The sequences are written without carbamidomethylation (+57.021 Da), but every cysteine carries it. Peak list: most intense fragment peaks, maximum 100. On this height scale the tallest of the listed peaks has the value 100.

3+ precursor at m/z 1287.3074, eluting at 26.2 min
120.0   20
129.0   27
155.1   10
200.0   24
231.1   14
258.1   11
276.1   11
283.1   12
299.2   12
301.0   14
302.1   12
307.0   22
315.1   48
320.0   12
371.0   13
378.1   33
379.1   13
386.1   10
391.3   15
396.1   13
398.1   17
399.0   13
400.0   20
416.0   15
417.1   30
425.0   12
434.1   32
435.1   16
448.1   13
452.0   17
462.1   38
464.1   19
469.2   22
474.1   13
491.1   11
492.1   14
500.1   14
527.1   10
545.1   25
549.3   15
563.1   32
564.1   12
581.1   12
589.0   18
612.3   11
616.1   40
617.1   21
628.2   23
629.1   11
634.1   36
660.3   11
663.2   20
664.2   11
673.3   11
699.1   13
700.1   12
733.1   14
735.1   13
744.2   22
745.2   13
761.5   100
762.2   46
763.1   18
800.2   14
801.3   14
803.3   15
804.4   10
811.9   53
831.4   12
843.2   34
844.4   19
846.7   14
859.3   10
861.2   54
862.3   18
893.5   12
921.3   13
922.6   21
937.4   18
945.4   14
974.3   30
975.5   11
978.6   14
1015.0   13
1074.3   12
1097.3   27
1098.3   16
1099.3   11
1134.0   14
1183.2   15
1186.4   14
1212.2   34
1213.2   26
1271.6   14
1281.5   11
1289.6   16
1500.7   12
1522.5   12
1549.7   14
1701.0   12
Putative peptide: GAADFTAQVIVLNHPGQIANGYTPVLDCHTAHIACK
Confidence in the match: high
Also possible: none
Molecular formula: C169H263N49O51S2
Error: +1.8 ppm
Matched intensity: 51%
Bond coverage: 22 of 35
Measured neutral mass: 3858.900 Da
Order taken from the database: G1-A2, V11-H14, P15-G21, P24-V25, L26-D27, C35-K36
Peak labels:
120.0: imm F
129.0: b2
200.0: b3
307.0: y2
315.1: b4
378.1: y3
434.1: a5
462.1: b5
469.2: y8^2
474.1: y4-NH3
491.1: y4
545.1: b6-H2O
549.3: y9^2
563.1: b6
564.1: b6 isotope
616.1: b7-H2O
617.1: b7-H2O isotope
628.2: y5
629.1: y5 isotope
634.1: b7
663.2: y11^2
699.1: y6
761.5: y13^2
800.2: y7
811.9: y14^2
861.2: b9
862.3: b9 isotope
893.5: y15^2
937.4: y8
974.3: b10
975.5: b10 isotope
1097.3: y9
1098.3: y9 isotope
1212.2: y22^2
1281.5: precursor-H2O^3
1500.7: y27^2
1549.7: y28^2

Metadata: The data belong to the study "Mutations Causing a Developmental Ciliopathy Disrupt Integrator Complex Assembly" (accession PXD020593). Organisms in this study: Drosophila melanogaster and Homo sapiens. Sample conditions: strain: S2. Cleaved with trypsin. Instrument of acquisition: Orbitrap Fusion. Fragment m/z values are accurate only to about 0.5.